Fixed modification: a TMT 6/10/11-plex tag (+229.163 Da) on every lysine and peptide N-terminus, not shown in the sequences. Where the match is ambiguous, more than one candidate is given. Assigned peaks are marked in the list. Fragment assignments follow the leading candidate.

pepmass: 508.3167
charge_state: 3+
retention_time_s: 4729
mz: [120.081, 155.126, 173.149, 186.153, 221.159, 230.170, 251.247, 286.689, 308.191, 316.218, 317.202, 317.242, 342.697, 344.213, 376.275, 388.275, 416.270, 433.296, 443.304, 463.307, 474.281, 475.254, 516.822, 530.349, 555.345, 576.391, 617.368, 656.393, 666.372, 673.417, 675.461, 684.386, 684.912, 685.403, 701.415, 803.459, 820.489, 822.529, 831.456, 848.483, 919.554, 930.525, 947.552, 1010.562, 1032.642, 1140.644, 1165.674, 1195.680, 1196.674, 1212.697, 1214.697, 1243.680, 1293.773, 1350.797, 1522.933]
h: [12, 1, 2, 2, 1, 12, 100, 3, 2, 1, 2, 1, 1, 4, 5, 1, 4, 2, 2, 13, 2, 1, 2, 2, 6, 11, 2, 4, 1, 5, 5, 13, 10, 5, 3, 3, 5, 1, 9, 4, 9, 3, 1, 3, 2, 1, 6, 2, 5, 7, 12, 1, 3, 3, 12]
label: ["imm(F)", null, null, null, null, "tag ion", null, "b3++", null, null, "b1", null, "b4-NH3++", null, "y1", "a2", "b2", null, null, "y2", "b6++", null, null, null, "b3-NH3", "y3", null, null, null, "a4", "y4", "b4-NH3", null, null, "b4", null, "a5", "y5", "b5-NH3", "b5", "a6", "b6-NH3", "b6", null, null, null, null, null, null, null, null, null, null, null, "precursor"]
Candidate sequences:
  SVREFVLSK (near certain, 99%)
Modifications: only the fixed ones
Chemical formula: C64[13C]8H121N15[15N]2O18
Error: -0.1 ppm
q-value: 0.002
Species: Homo sapiens
Specificity: one end was not made by the enzyme

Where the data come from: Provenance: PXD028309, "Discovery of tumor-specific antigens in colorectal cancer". The biological material was derived from Homo sapiens. The study searches for MHC class I-presented tumor-specific antigens in colorectal cancer using a proteogenomic approach with personalized RNA-seq databases. Immunopeptidomes were profiled from colorectal cancer cell lines (four TMT-multiplexed technical replicates per line) and from patient tumors with matched normal adjacent tissue multiplexed in one run per patient. Recorded for this sample: material: colon tissue (tumor and matched normal adjacent tissue); clinical group: colorectal cancer patient; extract: MHC class I immunoprecipitation (W6/32); tmt channels: normal adjacent tissue (126) and tumor (127N). The proteins were cleaved with trypsin. The data come from Orbitrap Exploris 480.